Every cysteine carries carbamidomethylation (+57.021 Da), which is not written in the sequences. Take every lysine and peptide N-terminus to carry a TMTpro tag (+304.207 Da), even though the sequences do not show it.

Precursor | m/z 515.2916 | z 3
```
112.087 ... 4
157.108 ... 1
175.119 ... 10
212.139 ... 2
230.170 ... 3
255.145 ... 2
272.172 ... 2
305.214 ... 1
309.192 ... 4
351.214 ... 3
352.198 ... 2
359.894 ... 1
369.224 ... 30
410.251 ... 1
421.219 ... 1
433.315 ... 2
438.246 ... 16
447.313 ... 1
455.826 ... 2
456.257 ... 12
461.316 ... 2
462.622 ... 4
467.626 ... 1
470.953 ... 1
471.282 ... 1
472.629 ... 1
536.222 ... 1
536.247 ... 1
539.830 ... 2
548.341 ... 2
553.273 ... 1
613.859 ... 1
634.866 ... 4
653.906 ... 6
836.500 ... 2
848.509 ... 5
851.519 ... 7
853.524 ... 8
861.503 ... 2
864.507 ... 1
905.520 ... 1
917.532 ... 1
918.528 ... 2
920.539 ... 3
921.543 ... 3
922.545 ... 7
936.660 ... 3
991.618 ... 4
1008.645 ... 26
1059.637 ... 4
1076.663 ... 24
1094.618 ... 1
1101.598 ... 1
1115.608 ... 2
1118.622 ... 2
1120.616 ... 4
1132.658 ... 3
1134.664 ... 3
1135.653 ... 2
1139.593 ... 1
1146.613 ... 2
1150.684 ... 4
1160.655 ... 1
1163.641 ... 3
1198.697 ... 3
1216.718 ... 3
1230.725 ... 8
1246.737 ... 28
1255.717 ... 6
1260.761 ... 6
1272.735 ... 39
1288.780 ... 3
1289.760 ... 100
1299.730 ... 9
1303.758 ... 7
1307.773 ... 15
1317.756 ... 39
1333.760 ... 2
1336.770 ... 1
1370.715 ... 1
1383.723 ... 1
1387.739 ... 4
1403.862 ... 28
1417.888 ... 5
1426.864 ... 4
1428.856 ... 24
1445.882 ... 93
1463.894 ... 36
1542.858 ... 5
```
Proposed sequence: RKDS(ph)PPR
Chance of being right: 0.90
Modifications: phosphorylation on S4
Molecular formula: C51[13C]14H113N16[15N]4O20P
Monoisotopic mass: 1542.8529 Da
Matched intensity: 15%
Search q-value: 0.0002
Protein match: E3 ubiquitin-protein ligase RBBP6 (Rbbp6, P97868)
Residues: 1498-1504
Residues the ladder does not order: none
Peak annotations: [(112.087, "immonium R-NH3"), (157.108, "y1-H2O"), (175.119, "y1"), (255.145, "y2-NH3"), (272.172, "y2"), (305.214, "tag ion"), (351.214, "y3-H2O"), (352.198, "y3-NH3"), (369.224, "y3"), (438.246, "y4-H3PO4"), (447.313, "b2 2+"), (461.316, "b1"), (536.222, "y4"), (553.273, "y5-H3PO4"), (991.618, "b3-NH3"), (1008.645, "b3")]

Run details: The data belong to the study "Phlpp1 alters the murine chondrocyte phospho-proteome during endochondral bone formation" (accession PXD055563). The sample is from Mus musculus. Sample conditions: material: chondrocytes; extract: phosphopeptide enriched (Fe-NTA); fraction: 03. Protein digestion was performed with trypsin. MS instrument: Orbitrap Fusion Lumos.